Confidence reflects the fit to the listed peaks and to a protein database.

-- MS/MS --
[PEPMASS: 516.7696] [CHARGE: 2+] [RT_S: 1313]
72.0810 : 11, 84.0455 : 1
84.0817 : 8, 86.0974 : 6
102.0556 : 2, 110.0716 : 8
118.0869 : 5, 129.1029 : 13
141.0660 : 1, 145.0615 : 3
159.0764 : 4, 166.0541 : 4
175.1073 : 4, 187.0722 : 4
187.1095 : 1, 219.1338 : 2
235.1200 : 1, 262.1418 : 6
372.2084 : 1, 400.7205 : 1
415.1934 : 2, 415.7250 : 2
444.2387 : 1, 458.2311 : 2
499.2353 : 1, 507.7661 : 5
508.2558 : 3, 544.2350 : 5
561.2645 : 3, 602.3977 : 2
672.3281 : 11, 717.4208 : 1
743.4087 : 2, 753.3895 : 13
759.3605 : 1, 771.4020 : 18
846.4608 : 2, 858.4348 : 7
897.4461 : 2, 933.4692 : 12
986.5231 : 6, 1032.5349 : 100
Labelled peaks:
1032.5349: parent+
771.4020: b6+
753.3895: b6-H2O+
672.3281: b5+
72.0810: imm(V)
84.0817: imm(K-NH3)
858.4348: b7+
262.1418: y3+
544.2350: b4+
507.7661: parent-H2O++
118.0869: y1+
175.1073: y2+
508.2558: parent-NH3++
458.2311: b8++
897.4461: b8-H2O+
102.0556: imm(E)
743.4087: a6+
415.1934: b3+
84.0455: imm(E-H2O)
Best hit: REEEKVSGV - 99%
Calculated monoisotopic mass: 1031.5247 Da
Error: -0.1 ppm
Intensity explained: 72%
Protein match: Transcription factor E2-alpha (TCF3, P15923)
Organism: Homo sapiens
Precursor neutral mass: 1031.525 Da

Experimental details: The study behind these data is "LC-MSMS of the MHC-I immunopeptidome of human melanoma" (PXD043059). The sample was taken from Homo sapiens. Sample details: extract: MHC class I immunoprecipitated peptides. Enzyme: none (no digestion step). Measured on orbitrap.